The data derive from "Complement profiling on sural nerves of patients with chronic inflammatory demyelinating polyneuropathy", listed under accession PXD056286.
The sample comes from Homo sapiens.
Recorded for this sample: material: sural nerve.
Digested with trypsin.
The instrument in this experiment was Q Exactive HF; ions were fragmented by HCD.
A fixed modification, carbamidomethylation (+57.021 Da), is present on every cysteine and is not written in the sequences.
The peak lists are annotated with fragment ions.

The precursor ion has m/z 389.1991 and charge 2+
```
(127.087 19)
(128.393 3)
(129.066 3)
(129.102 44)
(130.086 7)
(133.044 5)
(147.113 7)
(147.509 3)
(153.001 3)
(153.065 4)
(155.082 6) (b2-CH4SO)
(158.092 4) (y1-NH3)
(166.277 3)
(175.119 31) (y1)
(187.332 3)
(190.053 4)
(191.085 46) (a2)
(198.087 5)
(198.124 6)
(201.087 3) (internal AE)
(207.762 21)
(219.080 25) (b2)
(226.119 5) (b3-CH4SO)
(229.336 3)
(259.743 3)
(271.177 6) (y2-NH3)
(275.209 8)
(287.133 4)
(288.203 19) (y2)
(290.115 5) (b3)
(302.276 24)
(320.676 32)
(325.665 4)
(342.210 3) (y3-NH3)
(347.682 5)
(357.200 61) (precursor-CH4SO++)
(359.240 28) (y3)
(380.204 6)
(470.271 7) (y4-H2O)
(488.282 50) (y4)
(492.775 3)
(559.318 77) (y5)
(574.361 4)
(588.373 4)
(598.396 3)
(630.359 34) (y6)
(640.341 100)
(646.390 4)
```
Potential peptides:
1. M(ox)AAEALR	firm
Error: -1.8 ppm; Explained intensity: 54%; Observed mass: 776.384 Da